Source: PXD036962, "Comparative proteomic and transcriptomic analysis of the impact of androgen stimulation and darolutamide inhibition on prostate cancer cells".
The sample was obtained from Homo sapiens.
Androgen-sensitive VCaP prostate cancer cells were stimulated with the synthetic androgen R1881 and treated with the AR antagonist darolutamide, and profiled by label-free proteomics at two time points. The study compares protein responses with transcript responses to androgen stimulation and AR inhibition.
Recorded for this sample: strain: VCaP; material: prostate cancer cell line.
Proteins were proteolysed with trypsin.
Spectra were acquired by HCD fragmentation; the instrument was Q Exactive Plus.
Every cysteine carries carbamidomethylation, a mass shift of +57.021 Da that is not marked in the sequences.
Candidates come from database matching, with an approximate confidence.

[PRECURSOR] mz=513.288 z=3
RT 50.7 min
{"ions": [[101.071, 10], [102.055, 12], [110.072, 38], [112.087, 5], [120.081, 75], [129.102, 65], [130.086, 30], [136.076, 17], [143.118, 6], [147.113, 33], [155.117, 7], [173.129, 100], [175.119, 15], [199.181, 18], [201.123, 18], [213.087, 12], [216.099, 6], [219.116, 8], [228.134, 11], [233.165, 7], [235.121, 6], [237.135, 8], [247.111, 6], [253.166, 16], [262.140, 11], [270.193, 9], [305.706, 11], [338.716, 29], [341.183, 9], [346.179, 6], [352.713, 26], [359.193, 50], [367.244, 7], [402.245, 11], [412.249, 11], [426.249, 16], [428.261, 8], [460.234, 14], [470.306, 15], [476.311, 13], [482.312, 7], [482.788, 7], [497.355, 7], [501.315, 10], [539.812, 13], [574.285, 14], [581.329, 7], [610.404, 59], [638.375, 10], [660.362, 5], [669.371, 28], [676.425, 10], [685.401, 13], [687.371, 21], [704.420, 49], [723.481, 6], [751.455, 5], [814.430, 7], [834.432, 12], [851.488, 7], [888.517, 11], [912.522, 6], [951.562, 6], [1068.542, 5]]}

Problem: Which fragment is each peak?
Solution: 147.11 [y1+], 262.14 [y2+], 359.19 [y3+], 460.23 [y4+], 574.29 [y5+], 687.37 [y6+], 834.43 [y7+], 1068.54 [y9+], 669.37 [y11++], 201.12 [b2+], 470.31 [b4+], 704.42 [b6+], 352.71 [b6++], 851.49 [b7+], 426.25 [b7++], 482.79 [b8++], 539.81 [b9++], 129.10 [y1-H2O+], 130.09 [y1-NH3+], 341.18 [y3-H2O+], 660.36 [y11-H2O++], 581.33 [b10-H2O++], 173.13 [a2+], 676.43 [a6+], 213.09 [internal PD], 216.10 [internal NT], 228.13 [internal LN], 235.12 [internal PH], 270.19 [internal LR], 367.24 [internal LRP], 110.07 [imm(H)], 112.09 [imm(R-NH3)], 120.08 [imm(F)]

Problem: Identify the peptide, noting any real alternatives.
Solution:
1. SLLRPHFLNTPDK: 0.99

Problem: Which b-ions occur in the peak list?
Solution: b2, b4, b6, b7, b8 and b9.

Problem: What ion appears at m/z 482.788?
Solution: What appears at m/z 482.788 is b8++, namely the first 8 residues (SLLRPHFL), charge 2+.

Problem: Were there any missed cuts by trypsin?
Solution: There are none.